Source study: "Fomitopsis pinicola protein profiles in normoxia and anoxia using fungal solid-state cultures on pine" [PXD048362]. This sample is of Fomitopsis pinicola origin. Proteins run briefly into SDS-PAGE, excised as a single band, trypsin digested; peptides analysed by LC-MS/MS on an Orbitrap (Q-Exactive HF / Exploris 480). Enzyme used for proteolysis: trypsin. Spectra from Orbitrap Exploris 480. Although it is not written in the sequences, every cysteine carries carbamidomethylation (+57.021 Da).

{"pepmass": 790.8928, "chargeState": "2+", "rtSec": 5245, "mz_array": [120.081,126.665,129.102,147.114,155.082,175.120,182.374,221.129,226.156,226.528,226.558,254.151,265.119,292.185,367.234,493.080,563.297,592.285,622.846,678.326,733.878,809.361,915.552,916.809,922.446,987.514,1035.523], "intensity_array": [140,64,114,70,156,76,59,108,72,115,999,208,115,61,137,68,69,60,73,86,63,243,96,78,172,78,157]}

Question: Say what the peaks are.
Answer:
  175.120 y1
  563.297 y4
  678.326 y5
  809.361 y6
  922.446 y7
  1035.523 y8
  265.119 a2
  254.151 internal PGV
  367.234 internal PGVL

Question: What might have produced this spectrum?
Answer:
- EYPGVLIMDTTWR (confidence 99%)

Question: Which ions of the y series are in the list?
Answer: y1, y4, y5, y6, y7 and y8.

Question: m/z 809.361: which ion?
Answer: The peak at m/z 809.361 is assigned to y6, which represents the last 6 residues (MDTTWR), charge 1+.

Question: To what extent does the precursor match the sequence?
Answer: The computed m/z is 790.8925; the error is therefore +0.4 ppm.

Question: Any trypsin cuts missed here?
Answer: Missed cleavages: none.